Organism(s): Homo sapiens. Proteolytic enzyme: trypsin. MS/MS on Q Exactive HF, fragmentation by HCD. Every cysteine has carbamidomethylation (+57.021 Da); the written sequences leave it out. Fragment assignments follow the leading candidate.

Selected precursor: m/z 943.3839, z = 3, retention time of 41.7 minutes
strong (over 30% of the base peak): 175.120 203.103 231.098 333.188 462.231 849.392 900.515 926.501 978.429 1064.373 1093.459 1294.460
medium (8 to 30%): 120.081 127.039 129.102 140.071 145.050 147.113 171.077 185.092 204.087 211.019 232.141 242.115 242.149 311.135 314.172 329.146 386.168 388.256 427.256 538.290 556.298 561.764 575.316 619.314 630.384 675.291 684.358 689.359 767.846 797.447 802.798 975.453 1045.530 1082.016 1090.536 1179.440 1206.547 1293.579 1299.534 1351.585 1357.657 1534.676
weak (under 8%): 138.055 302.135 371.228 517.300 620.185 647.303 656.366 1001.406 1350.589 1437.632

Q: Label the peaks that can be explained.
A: 175.120: y1 | 232.141: y2 | 333.188: y3 | 462.231: y4 | 575.316: y5 | 689.359: y6 | 849.392: y7 | 978.429: y8 | 1093.459: y9 | 1206.547: y10 | 1293.579: y11 | 1350.589: y12 | 1437.632: y13 | 1534.676: y14 | 767.846: y14^2 | 1299.534: y23^2 | 231.098: b2 | 302.135: b3 | 675.291: b6 | 1179.440: b10 | 1294.460: b11 | 329.146: b6-H2O^2 | 1001.406: b9-H2O | 802.798: b15-H2O^2 | 203.103: a2 | 185.092: internal PS | 242.115: internal PSG | 620.185: internal PCSCD | 1351.585: y12 isotope

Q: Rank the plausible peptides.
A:
- TEAGCRPCSCDPSGSIDECNIETGR [0.99]

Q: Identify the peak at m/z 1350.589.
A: Ion y12 is the peak at m/z 1350.589: the last 12 residues (GSIDECNIETGR), charge 1+.